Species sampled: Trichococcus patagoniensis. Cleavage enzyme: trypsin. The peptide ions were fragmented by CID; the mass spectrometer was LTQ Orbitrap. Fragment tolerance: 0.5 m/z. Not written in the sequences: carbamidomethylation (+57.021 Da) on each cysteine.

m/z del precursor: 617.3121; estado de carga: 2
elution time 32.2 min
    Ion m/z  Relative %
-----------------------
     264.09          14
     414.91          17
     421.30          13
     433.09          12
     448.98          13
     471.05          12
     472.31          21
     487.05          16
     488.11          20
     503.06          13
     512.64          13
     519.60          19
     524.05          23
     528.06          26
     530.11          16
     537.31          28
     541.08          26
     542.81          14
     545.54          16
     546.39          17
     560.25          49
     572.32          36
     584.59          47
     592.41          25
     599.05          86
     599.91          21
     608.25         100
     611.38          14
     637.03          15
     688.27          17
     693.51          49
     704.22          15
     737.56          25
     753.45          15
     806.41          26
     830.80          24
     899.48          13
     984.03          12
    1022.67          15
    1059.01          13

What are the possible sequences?
NPSELFLEER
ID confidence: 99%
Other candidates: nothing close

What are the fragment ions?
433.09 y3+ | 541.08 b5+ | 546.39 y4+ | 560.25 y9++ | 608.25 parent-H2O++ | 688.27 b6+ | 693.51 y5+ | 806.41 y6+ | 1022.67 y8+

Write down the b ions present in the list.
b5 and b6.

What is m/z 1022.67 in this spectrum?
m/z 1022.67 corresponds to y8+, i.e. the last 8 residues (SELFLEER), charge 1+.

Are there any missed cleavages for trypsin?
The peptide contains none.

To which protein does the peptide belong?
DNA repair protein RadA (radA, A0A2T5IJI1), residues 279 to 288.